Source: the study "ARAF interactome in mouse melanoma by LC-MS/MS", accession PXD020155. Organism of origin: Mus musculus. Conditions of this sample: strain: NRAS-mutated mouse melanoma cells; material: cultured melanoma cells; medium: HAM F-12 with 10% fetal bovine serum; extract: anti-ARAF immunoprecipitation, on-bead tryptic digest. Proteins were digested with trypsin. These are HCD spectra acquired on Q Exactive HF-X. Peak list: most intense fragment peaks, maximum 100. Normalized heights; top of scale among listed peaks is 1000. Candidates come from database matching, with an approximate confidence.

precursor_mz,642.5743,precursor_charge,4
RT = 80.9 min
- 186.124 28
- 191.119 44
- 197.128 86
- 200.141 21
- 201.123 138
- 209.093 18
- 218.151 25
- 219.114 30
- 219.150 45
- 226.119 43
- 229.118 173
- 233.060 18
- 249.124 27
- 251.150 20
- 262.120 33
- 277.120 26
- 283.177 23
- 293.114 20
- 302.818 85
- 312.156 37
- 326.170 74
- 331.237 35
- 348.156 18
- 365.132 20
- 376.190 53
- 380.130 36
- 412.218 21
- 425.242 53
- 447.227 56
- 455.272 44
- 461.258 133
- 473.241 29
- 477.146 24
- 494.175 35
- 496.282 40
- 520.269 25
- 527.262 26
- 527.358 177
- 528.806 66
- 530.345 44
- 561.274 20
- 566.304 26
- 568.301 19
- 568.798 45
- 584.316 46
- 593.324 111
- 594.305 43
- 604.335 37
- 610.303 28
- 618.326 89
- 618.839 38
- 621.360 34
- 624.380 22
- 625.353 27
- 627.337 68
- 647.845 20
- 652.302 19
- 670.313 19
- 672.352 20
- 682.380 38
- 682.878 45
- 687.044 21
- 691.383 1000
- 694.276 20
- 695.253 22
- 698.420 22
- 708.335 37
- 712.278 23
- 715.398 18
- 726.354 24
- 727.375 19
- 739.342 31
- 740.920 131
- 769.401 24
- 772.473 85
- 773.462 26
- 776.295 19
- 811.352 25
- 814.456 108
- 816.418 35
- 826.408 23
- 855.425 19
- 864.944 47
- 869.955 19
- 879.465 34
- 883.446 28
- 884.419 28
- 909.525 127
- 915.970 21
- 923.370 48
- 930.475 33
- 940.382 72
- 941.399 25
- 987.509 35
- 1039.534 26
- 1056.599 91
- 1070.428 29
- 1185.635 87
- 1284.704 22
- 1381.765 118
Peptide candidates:
1) VEFAFNCEFVPVEFHEIRQVK: 0.99
Monoisotopic mass: 2566.2679 Da; Explained intensity: 67%; Backbone bonds with an ion: 15 of 20; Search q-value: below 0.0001; Protein: Myotubularin-related protein 13 (Sbf2, E9PXF8); Organism: Mus musculus; Neutral mass: 2566.268 Da
Explained peaks: 691.383 y11^2, 229.118 b2, 201.123 a2, 461.258 y11^3, 740.920 y12^2, 909.525 y7, 1381.765 y11, 593.324 y9^2, 814.456 y13^2, 1056.599 y8, 1185.635 y9, 197.128 int(VP), 772.473 y6, 326.170 int(PVE), 940.382 b8, 528.806 y8^2, 447.227 b4, 425.242 int(VPVE), 376.190 b3, 923.370 b8-NH3, 584.316 y9-H2O^2, 682.878 y11-NH3^2, 191.119 int(FA-CO), 455.272 y7^2, 530.345 y4, 682.380 y11-H2O^2, 708.335 b6, 380.130 int(CEF), 987.509 y16^2, 494.175 int(FNCE), 262.120 int(FN), 930.475 y15^2, 739.342 int(PVEFHE), 219.114 int(FA), 473.241 int(EFVP), 1070.428 b9-NH3, 610.303 int(PVEFH), 249.124 int(EF-CO), 527.262 int(FHEI), 277.120 int(EF), 811.352 b7, 1284.704 y10, 365.132 int(FNC), 869.955 y14-H2O^2, 348.156 int(EFA), 233.060 int(CE)